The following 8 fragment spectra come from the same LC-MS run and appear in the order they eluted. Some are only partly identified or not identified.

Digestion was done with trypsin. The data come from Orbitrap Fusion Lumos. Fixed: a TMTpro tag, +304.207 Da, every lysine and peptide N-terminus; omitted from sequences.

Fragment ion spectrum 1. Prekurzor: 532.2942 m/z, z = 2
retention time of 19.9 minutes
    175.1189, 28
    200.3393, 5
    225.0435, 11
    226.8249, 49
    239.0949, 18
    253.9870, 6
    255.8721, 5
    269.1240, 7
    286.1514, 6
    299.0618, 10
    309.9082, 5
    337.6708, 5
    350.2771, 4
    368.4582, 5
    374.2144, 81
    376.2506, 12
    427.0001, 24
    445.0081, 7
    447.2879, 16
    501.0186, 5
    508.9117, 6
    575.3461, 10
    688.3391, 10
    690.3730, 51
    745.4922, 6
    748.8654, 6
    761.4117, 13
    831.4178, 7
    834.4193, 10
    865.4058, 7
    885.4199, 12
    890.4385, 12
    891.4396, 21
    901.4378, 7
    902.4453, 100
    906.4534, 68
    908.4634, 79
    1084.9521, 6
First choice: AAQN(deam)AQR (firm, 99%)
Modified residues: deamidation on N4
Monoisotopic mass: 1062.5743 Da
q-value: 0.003
Protein's organism: Bdellovibrio bacteriovorus
Neutral mass: 1062.574 Da
Ions assigned: {"y1": 175.1189, "y3": 374.2144, "y6": 688.3391, "b1": 376.2506, "b2": 447.2879, "b3": 575.3461, "b4": 690.3730, "b5": 761.4117, "y2-NH3": 286.1514}

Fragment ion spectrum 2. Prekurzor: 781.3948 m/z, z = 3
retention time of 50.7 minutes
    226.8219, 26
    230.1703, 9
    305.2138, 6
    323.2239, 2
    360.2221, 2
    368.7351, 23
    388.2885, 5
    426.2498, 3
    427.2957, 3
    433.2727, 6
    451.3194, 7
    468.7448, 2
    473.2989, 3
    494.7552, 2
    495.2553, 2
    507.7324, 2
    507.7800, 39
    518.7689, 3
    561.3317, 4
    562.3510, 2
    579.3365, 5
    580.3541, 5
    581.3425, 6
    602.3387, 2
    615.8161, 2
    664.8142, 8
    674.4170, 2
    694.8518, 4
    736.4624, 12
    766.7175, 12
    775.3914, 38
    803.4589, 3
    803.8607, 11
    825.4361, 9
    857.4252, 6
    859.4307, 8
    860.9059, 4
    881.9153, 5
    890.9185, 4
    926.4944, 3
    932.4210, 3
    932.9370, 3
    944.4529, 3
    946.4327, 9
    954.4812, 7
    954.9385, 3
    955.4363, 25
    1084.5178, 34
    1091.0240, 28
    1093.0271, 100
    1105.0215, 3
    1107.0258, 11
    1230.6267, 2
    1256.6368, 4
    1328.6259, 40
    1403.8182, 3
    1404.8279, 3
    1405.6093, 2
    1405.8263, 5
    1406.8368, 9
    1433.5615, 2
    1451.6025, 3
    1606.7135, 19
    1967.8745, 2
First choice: QQIEEATSDYDREK with a sodium ion in place of a proton (+21.982 Da) (unlocalised) (good, 85%)
Neutral mass: 2341.163 Da
Ions assigned: {"y1": 451.3194, "y3": 736.4624, "y3++": 368.7351, "y4++": 426.2498, "y5++": 507.7800, "y9++": 694.8518, "b1": 433.2727, "b2": 561.3317, "b3": 674.4170, "b4": 825.4361, "b5": 954.4812, "b9": 1328.6259, "b11": 1606.7135, "b12++": 881.9153, "b13++": 946.4327, "y2-H2O": 562.3510, "y3-NH3++": 360.2221, "precursor-H2O+++": 775.3914, "whole tag": 305.2138}

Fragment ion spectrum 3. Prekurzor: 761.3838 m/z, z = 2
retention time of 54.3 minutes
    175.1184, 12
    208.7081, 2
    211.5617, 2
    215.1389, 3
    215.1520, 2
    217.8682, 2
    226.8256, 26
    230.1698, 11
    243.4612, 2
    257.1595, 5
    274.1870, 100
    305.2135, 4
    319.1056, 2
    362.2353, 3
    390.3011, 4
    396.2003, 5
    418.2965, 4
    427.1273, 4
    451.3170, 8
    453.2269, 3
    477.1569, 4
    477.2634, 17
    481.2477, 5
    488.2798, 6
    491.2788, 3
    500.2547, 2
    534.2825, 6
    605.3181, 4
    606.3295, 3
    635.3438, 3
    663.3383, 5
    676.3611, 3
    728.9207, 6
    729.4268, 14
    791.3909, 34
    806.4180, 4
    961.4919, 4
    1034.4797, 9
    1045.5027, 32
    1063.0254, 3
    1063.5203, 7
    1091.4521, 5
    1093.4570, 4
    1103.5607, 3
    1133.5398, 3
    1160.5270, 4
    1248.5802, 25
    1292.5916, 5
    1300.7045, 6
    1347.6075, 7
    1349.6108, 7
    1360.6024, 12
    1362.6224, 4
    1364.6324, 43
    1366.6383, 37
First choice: GDWQNEVN(deam)VR (firm, 99%)
Modified residues: deamidation on N8
Monoisotopic mass: 1520.7544 Da
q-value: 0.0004
Neutral mass: 1520.753 Da
Ions assigned: {"y1": 175.1184, "y2": 274.1870, "y4": 488.2798, "y8": 1045.5027, "y9": 1160.5270, "b1": 362.2353, "b2": 477.2634, "b3": 663.3383, "b4": 791.3909, "b6": 1034.4797, "b7": 1133.5398, "b8": 1248.5802, "y2-NH3": 257.1595, "a3": 635.3438, "whole tag": 305.2135}

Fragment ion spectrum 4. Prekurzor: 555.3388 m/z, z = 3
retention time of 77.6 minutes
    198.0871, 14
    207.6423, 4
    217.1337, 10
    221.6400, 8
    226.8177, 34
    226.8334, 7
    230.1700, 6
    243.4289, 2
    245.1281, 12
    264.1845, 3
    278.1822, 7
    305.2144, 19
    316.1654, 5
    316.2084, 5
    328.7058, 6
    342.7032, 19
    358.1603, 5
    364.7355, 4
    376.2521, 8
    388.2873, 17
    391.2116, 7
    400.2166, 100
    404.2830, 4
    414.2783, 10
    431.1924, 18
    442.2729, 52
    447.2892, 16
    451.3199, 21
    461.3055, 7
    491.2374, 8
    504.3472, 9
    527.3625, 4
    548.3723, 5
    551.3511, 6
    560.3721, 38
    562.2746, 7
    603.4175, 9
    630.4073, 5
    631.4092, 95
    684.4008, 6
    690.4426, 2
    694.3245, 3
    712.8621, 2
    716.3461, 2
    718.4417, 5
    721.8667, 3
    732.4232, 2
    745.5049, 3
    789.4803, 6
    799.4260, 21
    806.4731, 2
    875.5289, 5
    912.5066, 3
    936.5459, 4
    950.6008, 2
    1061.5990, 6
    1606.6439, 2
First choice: no confident match
Neutral mass: 1662.995 Da

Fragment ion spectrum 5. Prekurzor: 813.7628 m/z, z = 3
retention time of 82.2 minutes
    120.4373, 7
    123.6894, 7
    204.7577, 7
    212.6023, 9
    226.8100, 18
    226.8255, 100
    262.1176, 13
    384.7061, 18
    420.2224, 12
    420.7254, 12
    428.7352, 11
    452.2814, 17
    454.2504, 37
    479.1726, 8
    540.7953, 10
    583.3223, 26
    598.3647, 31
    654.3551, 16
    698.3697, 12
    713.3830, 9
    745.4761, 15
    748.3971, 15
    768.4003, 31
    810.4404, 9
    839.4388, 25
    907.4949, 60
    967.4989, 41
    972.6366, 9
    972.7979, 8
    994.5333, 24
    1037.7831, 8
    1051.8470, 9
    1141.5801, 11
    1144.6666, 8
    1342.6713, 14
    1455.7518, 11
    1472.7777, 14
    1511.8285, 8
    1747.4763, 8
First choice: FMANAQISNFSP(ox)PDNPIVR isolated at M+1 (good, 85%) or FMANAQISNFSPP(ox)DNPIVR isolated at M+1 (speculative, 5%)
Localization is not certain.
Modified residues: oxidation on P12
Monoisotopic mass: 2437.2385 Da
Protein's organism: Bdellovibrio bacteriovorus
Neutral mass: 2438.267 Da (M+1 peak)
Ions assigned (first sequence): {"y5": 598.3647, "y6": 713.3830, "y7": 810.4404, "b1": 452.2814, "b2": 583.3223, "b3": 654.3551, "b4": 768.4003, "b5": 839.4388, "b6": 967.4989}

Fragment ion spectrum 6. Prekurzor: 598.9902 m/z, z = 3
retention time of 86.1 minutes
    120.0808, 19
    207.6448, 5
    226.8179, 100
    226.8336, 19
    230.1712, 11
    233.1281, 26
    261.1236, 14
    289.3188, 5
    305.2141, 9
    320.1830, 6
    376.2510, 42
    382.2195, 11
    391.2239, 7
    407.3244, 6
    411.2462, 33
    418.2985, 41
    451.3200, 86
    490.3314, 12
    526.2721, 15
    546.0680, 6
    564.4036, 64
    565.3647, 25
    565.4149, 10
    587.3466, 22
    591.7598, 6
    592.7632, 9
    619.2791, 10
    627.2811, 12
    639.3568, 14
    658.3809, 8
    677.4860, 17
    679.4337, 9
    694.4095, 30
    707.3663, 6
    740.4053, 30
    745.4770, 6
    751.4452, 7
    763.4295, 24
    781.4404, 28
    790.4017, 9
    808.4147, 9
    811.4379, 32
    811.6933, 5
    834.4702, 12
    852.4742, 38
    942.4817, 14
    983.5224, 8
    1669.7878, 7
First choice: IFESAMATLDHVR isolated at M+1 (firm, 99%)
Modified residues: only the fixed ones
Monoisotopic mass: 1792.9466 Da
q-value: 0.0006
Neutral mass: 1793.949 Da (M+1 peak)
Ions assigned: {"y3": 411.2462, "y4": 526.2721, "y5": 639.3568, "y5++": 320.1830, "y6": 740.4053, "y7": 811.4379, "y8": 942.4817, "b1": 418.2985, "b2": 565.3647, "b3": 694.4095, "b4": 781.4404, "b5": 852.4742, "b6": 983.5224, "b4-H2O": 763.4295, "b5-H2O": 834.4702, "Imm-F": 120.0808, "whole tag": 305.2141}

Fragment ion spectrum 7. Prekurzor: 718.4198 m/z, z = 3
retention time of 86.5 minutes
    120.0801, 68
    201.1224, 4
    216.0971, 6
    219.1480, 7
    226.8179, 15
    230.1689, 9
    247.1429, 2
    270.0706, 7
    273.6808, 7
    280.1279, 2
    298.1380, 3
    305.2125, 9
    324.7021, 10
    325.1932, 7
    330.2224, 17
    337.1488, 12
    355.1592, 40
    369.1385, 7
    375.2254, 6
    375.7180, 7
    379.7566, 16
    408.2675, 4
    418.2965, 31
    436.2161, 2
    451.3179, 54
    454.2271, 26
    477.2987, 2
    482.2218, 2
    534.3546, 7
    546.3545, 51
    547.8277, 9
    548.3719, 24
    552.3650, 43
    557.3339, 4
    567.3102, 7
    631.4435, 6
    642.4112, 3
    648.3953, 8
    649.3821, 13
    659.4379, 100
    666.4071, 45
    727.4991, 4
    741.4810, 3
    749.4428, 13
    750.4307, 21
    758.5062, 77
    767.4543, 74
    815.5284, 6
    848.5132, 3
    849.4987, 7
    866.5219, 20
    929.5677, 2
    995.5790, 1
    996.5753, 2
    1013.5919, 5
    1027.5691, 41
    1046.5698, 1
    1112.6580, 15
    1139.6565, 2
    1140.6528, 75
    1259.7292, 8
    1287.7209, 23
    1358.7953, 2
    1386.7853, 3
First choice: IQLVGD(-h2o)DLFVTNTK (tentative, 45%) or IQLVGDD(-h2o)LFVTNTK (tentative, 45%)
Localization is not certain.
Neutral mass: 2152.238 Da
Ions assigned (first sequence): {"y1": 451.3179, "y2": 552.3650, "y3": 666.4071, "y4": 767.4543, "y5": 866.5219, "y6": 1013.5919, "b1": 418.2965, "b2": 546.3545, "b3": 659.4379, "b4": 758.5062, "b5": 815.5284, "b7": 1027.5691, "b8": 1140.6528, "b9": 1287.7209, "b10": 1386.7853, "y2-H2O": 534.3546, "y3-H2O": 648.3953, "y3-NH3": 649.3821, "y3-H2O++": 324.7021, "y3-NH3++": 325.1932, "y4-H2O": 749.4428, "y4-NH3": 750.4307, "y4-H2O++": 375.2254, "y4-NH3++": 375.7180, "y5-H2O": 848.5132, "y5-NH3": 849.4987, "y6-H2O": 995.5790, "b3-NH3": 642.4112, "b4-NH3": 741.4810, "a3": 631.4435, "a8": 1112.6580, "a9": 1259.7292, "a10": 1358.7953, "VT internal": 201.1224, "TN internal": 216.0971, "FV-CO internal": 219.1480, "FV internal": 247.1429, "GD(-h2o)D internal": 270.0706, "VGD(-h2o)D internal": 369.1385, "Imm-F": 120.0801, "whole tag": 305.2125}

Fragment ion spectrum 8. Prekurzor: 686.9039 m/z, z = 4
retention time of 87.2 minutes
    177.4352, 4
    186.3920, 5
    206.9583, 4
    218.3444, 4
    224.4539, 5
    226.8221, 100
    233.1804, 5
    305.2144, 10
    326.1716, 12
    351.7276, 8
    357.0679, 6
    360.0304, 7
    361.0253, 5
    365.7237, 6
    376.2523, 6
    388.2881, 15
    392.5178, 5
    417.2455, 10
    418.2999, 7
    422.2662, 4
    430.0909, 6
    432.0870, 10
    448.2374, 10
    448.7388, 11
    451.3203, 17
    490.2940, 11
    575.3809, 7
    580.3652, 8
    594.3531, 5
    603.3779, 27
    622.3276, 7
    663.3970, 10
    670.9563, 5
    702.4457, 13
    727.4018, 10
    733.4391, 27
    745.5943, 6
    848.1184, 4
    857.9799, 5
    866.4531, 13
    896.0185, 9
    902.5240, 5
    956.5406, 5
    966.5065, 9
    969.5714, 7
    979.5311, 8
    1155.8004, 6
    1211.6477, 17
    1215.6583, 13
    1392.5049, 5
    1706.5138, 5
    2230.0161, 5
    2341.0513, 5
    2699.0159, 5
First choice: ANLVAEMKPLDILM(ox)EK isolated at M+1 (firm, 99%)
Modified residues: oxidation on M14
Monoisotopic mass: 2742.5845 Da
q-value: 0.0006
Protein's organism: Bdellovibrio bacteriovorus
Neutral mass: 2743.586 Da (M+1 peak)
Ions assigned: {"y1": 451.3203, "y2": 580.3652, "y3": 727.4018, "b1": 376.2523, "b2": 490.2940, "b3": 603.3779, "b4": 702.4457, "b6": 902.5240, "b8++": 733.4391, "b11++": 896.0185, "y3-CH4SO": 663.3970, "a3": 575.3809, "PLD internal": 326.1716, "whole tag": 305.2144}